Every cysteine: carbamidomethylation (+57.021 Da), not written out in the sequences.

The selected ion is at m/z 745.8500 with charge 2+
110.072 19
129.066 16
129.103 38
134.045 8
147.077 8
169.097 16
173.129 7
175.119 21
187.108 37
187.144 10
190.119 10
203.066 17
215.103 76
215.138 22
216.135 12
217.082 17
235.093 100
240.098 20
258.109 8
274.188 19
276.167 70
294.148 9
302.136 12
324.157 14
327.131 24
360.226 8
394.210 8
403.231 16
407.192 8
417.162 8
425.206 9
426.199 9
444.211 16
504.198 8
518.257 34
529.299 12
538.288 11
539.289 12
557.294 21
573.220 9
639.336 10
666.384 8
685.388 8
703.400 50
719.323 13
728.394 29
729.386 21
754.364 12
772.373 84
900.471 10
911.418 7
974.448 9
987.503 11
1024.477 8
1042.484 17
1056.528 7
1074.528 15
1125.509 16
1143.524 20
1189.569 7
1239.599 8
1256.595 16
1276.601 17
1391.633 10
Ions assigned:
134.05,y1 +D
235.09,y2 +T
772.37,y7
900.47,y8 +K
987.50,y9 +S
1074.53,y10 +S
1189.57,y11 +D
1276.60,y12 +S
1391.63,y13 +D
215.10,b2 +VD
302.14,b3 +S
417.16,b4 +D
504.20,b5 +S
719.32,b7 +SK
1042.48,b10 +PPE
1143.52,b11 +T
1256.60,b12 +L
217.08,y2-H2O
754.36,y7-H2O
1056.53,y10-H2O
573.22,b6-H2O
1024.48,b10-H2O
1125.51,b11-H2O
187.11,a2
203.07,int DS
216.14,int SK
324.16,int PPE
425.21,int PPET
538.29,int PPETL
639.34,int PPETLT
Leading candidate: VDSDSSKPPETLTD 99%
PTMs: none
Formula: C61H99N15O28
Calculated monoisotopic mass: 1489.6784 Da
Precursor mass error: +4.7 ppm
Explained intensity: 50%
Bond coverage: 11 of 13
Species: Homo sapiens
Precursor neutral mass: 1489.685 Da

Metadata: Species: Homo sapiens. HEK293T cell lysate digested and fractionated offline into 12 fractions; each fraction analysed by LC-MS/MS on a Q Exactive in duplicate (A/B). Sample details: strain: HEK293T; material: cells; method: Q Exactive, data-dependent MS/MS. Spectra were acquired by HCD fragmentation.